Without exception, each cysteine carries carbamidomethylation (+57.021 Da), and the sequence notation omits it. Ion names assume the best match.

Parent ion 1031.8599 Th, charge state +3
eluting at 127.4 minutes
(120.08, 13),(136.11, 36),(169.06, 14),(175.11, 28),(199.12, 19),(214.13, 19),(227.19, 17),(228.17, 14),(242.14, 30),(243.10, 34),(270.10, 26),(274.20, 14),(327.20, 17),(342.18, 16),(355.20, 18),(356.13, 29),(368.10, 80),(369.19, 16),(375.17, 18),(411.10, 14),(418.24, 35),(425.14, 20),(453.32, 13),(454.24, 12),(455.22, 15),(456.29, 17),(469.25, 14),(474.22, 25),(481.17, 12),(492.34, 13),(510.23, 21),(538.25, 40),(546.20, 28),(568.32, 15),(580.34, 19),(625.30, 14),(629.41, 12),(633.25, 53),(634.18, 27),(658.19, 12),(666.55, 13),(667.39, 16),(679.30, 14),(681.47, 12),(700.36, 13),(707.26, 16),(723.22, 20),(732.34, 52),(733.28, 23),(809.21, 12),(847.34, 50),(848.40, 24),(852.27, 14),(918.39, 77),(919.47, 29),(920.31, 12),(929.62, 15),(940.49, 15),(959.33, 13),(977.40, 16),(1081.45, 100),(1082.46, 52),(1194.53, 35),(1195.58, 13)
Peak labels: {"136.11": "Y immonium", "175.11": "y(1)", "274.20": "y(2)", "368.10": "b(3)", "369.19": "b(3) M+1", "418.24": "y(4)", "481.17": "b(4)", "538.25": "b(5)", "546.20": "y(5)", "633.25": "y(6)", "634.18": "y(6) M+1", "723.22": "b(14)++", "732.34": "y(7)", "733.28": "y(7) M+1", "847.34": "y(8)", "848.40": "y(8) M+1", "918.39": "y(9)", "919.47": "y(9) M+1", "959.33": "b(10)-H2O", "977.40": "b(10)", "1081.45": "y(10)", "1082.46": "y(10) M+1", "1194.53": "y(11)", "1195.58": "y(11) M+1"}
Top candidate: GYM(ox)IGPN(deam)GAVNLQIIVNQLYADVSQGSVR
ID confidence: 35%
Alternative assignments: other, probability 65%

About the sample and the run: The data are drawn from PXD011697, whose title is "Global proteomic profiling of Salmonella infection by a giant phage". This one is from Salmonella phage SPN3US. Recorded for this sample: material: cells; medium: M9CA medium with glucose. Proteins were digested with trypsin. The peptides were measured on Orbitrap Fusion Lumos. Fragments were measured at unit resolution, so match them within 0.5 m/z.